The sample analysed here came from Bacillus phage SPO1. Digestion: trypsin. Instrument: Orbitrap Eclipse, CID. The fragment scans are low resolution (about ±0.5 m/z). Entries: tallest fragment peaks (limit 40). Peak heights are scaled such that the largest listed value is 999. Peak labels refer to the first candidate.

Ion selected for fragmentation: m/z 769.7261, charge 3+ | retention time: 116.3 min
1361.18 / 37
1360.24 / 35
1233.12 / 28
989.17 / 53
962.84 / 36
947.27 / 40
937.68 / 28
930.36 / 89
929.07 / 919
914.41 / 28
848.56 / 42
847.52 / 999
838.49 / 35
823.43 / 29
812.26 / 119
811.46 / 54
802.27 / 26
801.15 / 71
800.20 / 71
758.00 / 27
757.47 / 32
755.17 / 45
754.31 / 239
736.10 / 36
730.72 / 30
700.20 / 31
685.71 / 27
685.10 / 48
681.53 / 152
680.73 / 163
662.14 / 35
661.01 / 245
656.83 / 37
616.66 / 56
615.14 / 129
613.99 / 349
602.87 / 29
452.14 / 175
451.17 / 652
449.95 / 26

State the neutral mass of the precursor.
Neutral mass = 3 × (m/z − 1.00728) = 2306.156 Da.

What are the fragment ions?
y1 (451.17); y1 M+1 (452.14); y7++ (602.87); y2 (613.99); y2 M+1 (615.14); b8++ (616.66); b3 (661.01); b3 M+1 (662.14); b9++ (680.73); y3 (685.10); b10++ (754.31); b4 (758.00); y4 (800.20); b11++ (812.26); b12++ (847.52); b13++ (929.07); y5-NH3 (930.36); y5 (947.27); b9 (1360.24); b9 M+1 (1361.18)

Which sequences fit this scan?
(tmtpro)-DQLPTEDEQFDAYK(tmtpro) (prob. 99%)

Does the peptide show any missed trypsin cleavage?
Missed sites: 0.

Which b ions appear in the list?
b3, b4, b8, b9, b10, b11, b12 and b13.